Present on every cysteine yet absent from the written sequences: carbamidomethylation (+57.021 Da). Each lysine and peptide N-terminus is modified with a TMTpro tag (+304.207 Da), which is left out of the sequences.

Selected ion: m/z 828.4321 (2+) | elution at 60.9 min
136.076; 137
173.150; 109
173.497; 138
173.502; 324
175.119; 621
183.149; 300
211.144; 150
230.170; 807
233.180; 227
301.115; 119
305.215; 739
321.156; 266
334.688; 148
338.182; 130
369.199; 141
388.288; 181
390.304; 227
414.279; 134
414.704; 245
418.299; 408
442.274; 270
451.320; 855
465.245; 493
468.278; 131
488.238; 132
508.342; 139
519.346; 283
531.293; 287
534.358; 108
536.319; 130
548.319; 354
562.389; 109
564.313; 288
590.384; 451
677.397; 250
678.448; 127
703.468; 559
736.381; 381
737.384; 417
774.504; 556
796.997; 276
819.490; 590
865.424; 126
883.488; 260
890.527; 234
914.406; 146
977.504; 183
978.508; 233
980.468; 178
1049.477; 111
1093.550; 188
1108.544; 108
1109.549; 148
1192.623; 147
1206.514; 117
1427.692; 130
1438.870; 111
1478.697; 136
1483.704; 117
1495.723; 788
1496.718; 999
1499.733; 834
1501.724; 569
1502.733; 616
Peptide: CVLNEGMPIYR
Probability correct: 99%
Formula: C66[13C]7H119N17[15N]2O20S2
Calculated monoisotopic mass: 1654.8496 Da
Precursor error: +0.0 ppm
Share of listed intensity explained: 24%
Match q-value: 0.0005
Protein match: DnaJ homolog subfamily A member 1 (Dnaja1, P63036)
Taxon: Rattus norvegicus
Neutral mass: 1654.850 Da
Residues whose order the peaks leave open: P8-I9
Explained peaks: 175.119 (y(1)), 338.182 (y(2)), 548.319 (y(4)), 736.381 (y(6)), 865.424 (y(7)), 465.245 (b(1)), 564.313 (b(2)), 677.397 (b(3)), 977.504 (b(6)), 1108.544 (b(7)), 321.156 (y(2)-17), 531.293 (y(4)-17), 536.319 (a(2)), 136.076 (imm. Y), 305.215 (cleaved tag), 1109.549 (b(7) M+1)

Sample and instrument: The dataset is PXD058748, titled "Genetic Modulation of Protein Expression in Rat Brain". The biological source of the sample is Rattus norvegicus. Sample conditions: material: whole brain. Enzyme: trypsin. The spectra come from Orbitrap Fusion, and fragmentation was by HCD.